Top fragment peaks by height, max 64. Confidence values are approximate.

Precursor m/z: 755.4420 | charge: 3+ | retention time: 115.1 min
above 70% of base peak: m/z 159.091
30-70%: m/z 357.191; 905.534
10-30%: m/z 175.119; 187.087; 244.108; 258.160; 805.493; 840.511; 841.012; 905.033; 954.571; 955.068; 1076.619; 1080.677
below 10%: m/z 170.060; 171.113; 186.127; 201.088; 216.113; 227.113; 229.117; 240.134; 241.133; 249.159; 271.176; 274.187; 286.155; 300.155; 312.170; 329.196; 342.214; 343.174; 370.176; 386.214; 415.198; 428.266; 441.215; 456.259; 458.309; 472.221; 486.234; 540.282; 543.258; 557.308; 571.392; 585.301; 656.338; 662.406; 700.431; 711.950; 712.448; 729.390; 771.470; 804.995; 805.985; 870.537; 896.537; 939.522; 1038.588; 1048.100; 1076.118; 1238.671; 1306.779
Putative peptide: LGWVEAVSVSRPLVAEIVALR
How sure: 0.99
Could also be: n/a
Calculated monoisotopic mass: 2263.3052 Da | Matched intensity: 86% | Cleavages seen: 15 of 20 | Observed mass: 2263.304 Da | Residues whose order the peaks leave open: V7-S8, S10-R11, P12-L13, V18-L20
Peak annotations: imm W 159.091, y17++ iso1 905.534, b3 357.191, y18++ iso1 955.068, y17++ 905.033, internal-GW 244.108, y16++ iso1 841.012, y10 1080.677, internal-WV-CO 258.160, y16++ 840.511, y15++ iso1 805.493, y18++ 954.571, y1 175.119, y15++ 804.995, a4 428.266, b4 456.259, y5 571.392, b2 171.113, internal-VEA 300.155, internal-VE 229.117, internal-GWV 343.174, y7 771.470, internal-WV 286.155, internal-GW-CO 216.113, b6 656.338, y20++ 1076.118, y13++ iso1 712.448, b5 585.301, y12++ 662.406, internal-WVE 415.198, internal-EA 201.088, y2-NH3 271.176, a5 557.308, y8 870.537, y3-NH3 342.214, internal-WVEA 486.234, internal-GWVE 472.221, y12-NH3 1306.779, y13++ 711.950, y4 458.309, y6 700.431, a3 329.196

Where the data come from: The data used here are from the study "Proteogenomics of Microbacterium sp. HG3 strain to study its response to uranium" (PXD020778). Sample organism: Microbacterium sp. Sample conditions: strain: HG3. Protein cleavage by trypsin. Measured on Q Exactive HF.